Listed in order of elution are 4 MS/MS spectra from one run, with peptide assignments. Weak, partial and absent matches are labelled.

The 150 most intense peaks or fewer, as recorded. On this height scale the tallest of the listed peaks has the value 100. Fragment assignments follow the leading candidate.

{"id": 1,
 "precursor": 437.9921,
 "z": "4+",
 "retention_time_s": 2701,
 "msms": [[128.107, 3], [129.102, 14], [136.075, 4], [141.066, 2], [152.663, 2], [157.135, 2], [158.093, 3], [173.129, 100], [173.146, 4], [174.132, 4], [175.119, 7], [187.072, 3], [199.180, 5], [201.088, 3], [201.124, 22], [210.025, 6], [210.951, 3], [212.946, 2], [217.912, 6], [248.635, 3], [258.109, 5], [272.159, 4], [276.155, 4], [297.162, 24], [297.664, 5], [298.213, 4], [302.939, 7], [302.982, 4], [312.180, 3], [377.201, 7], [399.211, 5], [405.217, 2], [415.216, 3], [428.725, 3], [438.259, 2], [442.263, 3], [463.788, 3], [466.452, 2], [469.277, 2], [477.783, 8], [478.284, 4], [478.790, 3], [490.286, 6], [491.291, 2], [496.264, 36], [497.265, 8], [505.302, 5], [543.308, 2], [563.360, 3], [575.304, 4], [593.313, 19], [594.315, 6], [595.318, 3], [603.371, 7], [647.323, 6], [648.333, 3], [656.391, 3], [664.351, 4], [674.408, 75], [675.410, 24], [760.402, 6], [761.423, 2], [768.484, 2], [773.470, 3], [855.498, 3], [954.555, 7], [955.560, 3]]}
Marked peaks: y1 = 175.119, y2 = 312.180, y3 = 399.211, y4 = 496.264, y4++ = 248.635, y5 = 593.313, y5++ = 297.162, y6 = 664.351, b8++ = 442.263, b9 = 954.555, b9++ = 477.783, b10++ = 543.308, y1-NH3 = 158.093, y5-H2O = 575.304, y6-NH3 = 647.323, b9-NH3++ = 469.277, internal GEA = 258.109, y5++ M+1 = 297.664, b9++ M+1 = 478.284, b9++ M+2 = 478.790, y4 M+1 = 497.265, y5 M+1 = 594.315, y5 M+2 = 595.318, y6-NH3 M+1 = 648.333, b9 M+1 = 955.560
Putative peptide: KLKLDVGEAMAPPSHR
P(correct): 99%
Could also be: nothing close
Monoisotopic mass: 1747.9403 Da; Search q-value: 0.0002; Neutral mass: 1747.939 Da; Order taken from the database: K1-E8

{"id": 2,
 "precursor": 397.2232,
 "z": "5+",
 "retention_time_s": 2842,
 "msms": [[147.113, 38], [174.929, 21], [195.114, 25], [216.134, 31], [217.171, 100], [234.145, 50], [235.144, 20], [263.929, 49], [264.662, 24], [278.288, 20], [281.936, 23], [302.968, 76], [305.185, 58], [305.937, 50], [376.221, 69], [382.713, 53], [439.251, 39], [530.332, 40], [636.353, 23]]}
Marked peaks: y1 = 147.113, y2 = 234.145, y3 = 305.185, y4 = 376.221, b6 = 636.353, b7++ = 382.713, b8++ = 439.251, y2-H2O = 216.134
Putative peptide: ARAHSIQIMKVEEIAASK
P(correct): 90%
Could also be: nothing close
Monoisotopic mass: 1981.0779 Da; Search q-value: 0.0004; Neutral mass: 1981.080 Da; Order taken from the database: A1-I6, M9-I14

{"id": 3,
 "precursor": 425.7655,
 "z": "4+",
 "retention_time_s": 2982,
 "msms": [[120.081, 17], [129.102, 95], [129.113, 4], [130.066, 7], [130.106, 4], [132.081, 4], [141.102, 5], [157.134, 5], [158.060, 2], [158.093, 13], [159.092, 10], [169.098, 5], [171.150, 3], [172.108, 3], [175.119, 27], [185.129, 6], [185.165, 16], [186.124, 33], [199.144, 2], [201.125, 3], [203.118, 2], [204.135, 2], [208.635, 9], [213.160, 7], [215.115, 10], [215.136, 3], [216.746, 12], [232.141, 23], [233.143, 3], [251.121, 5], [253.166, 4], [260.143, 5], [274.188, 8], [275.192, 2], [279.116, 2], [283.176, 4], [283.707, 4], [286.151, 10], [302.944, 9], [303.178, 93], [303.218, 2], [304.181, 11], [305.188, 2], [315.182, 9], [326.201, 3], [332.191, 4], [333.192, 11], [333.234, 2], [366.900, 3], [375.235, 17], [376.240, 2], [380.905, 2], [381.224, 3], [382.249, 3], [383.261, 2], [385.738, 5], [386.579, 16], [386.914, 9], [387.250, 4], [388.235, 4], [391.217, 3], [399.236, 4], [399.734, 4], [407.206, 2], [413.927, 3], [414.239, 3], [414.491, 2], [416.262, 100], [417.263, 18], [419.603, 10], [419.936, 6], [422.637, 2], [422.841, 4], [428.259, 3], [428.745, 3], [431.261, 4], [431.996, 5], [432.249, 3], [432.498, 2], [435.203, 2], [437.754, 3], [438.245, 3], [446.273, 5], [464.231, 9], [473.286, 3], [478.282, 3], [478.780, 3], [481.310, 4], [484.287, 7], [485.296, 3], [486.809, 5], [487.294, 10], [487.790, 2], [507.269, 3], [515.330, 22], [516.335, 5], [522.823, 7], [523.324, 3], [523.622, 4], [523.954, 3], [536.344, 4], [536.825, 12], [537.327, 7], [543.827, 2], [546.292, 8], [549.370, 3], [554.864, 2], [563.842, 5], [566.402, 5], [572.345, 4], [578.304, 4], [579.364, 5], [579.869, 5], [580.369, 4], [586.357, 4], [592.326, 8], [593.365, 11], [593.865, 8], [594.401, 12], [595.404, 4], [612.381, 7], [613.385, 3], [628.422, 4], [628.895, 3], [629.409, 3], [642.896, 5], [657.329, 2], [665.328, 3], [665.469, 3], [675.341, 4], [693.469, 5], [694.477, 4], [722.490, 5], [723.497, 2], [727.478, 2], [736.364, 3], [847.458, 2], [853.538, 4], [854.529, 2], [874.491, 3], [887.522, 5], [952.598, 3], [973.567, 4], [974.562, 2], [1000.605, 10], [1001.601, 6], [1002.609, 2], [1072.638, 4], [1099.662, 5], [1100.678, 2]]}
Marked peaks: y1 = 175.119, y2 = 232.141, y3 = 303.178, y4 = 416.262, y4++ = 208.635, y5 = 515.330, y6 = 628.422, y7 = 727.478, y11++ = 554.864, b2 = 186.124, b3 = 333.192, b4 = 464.231, b5 = 592.326, b8 = 874.491, b8++ = 437.754, b9 = 973.567, b9++ = 487.294, b10 = 1072.638, b10++ = 536.825, b11++ = 593.365, b12++ = 642.896, y1-NH3 = 158.093, y2-NH3 = 215.115, y3-NH3 = 286.151, y4-NH3 = 399.236, b2-NH3 = 169.098, b3-H2O = 315.182, b8-H2O++ = 428.745, b9-H2O++ = 478.282, internal LA-CO = 157.134, internal VV-CO = 171.150, internal LA = 185.129, internal VL-CO = 185.165, internal VV = 199.144, internal VL = 213.160, internal FM-CO = 251.121, internal MK = 260.143, internal FM = 279.116, internal KPG = 283.176, internal PGKVV = 481.310, internal PGKVVL = 594.401, imm(F) = 120.081, imm(R) = 129.113, y2 M+1 = 233.143, y3 M+1 = 304.181, y3 M+2 = 305.188, y4 M+1 = 417.263, b9-H2O++ M+1 = 478.780, y5 M+1 = 516.335, b10++ M+1 = 537.327, b11++ M+1 = 593.865, internal PGKVVL M+1 = 595.404, b9 M+1 = 974.562
Putative peptide: GKFMKPGKVVLVLAGR
P(correct): 99%
Could also be: nothing close
Monoisotopic mass: 1699.0331 Da; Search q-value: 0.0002; Neutral mass: 1699.033 Da; Order taken from the database: G1-K2, P6-K8
Apparently also in the isolation window: FKLITEDVQGK [z=3] - y2 = 204.135, y3 = 332.191, y4 = 431.261, y5 = 546.292, b7 = 847.458

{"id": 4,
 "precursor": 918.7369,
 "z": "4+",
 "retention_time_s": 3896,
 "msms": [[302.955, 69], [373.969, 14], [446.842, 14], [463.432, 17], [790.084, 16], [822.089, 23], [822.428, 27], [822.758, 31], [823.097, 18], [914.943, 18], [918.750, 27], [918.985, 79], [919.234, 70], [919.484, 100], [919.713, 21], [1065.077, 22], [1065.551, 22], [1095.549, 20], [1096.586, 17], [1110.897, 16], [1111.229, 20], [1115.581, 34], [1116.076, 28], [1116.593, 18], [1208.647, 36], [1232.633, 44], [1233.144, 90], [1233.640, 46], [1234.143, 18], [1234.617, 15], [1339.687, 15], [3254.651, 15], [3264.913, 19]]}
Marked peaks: y19++ = 1115.581, y21++ = 1232.633, y21+++ = 822.089, b11 = 1095.549, b12 = 1208.647, y21+++ M+1 = 822.428, y21+++ M+2 = 822.758, y21+++ M+3 = 823.097, y19++ M+1 = 1116.076, y21++ M+1 = 1233.144, y21++ M+2 = 1233.640, y21++ M+3 = 1234.143
Putative peptide: KTLSGFSSTSVLPHTGYIYHSDIVQSLPPDLRR
P(correct): 60%
Could also be: nothing close
Neutral mass: 3670.918 Da

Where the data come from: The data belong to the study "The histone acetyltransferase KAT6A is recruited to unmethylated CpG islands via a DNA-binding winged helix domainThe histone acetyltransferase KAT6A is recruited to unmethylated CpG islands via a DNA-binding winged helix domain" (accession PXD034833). The sample was taken from Homo sapiens. Affinity purification–mass spectrometry to identify interaction partners of the histone acetyltransferase KAT6A. FLAG-HA-tagged wild-type KAT6A, a winged helix WH1 KQ-AA DNA-binding mutant and a FLAG-HA-GFP control were stably expressed in HEK293 cells and immunoprecipitated, in biological triplicates. Conditions of this sample: strain: HEK293; material: cells; extract: FLAG immunoprecipitation. Proteins were cut into peptides with trypsin. Fragmentation by HCD; spectra measured on Q Exactive HF.